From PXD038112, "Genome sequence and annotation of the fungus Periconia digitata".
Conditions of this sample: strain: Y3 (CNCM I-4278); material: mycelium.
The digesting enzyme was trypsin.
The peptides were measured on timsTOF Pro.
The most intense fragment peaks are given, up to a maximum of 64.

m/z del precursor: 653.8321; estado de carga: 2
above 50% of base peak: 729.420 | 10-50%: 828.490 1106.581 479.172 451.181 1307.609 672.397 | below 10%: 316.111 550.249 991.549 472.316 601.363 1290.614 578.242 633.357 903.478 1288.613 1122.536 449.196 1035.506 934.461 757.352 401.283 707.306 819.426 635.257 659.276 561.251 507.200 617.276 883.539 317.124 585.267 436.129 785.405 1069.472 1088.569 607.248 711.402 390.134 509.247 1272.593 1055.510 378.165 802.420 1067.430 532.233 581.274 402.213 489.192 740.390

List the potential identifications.
AEDYVGAEALIR
Est. probability: 99%
Lower-ranked matches: none close

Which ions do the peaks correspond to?
729.420 (y7) | 828.490 (y8) | 1106.581 (y10) | 479.172 (b4) | 451.181 (a4) | 672.397 (y6) | 316.111 (b3) | 550.249 (a5) | 991.549 (y9) | 472.316 (y4) | 601.363 (y5) | 578.242 (b5) | 401.283 (y3) | 635.257 (b6) | 1088.569 (y10-H2O) | 711.402 (y7-H2O) | 378.165 (DYV internal)

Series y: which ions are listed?
y3, y4, y5, y6, y7, y8, y9 and y10.

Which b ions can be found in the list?
b3, b4, b5 and b6.

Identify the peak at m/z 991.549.
What appears at m/z 991.549 is y9, namely the last 9 residues (YVGAEALIR), charge 1+.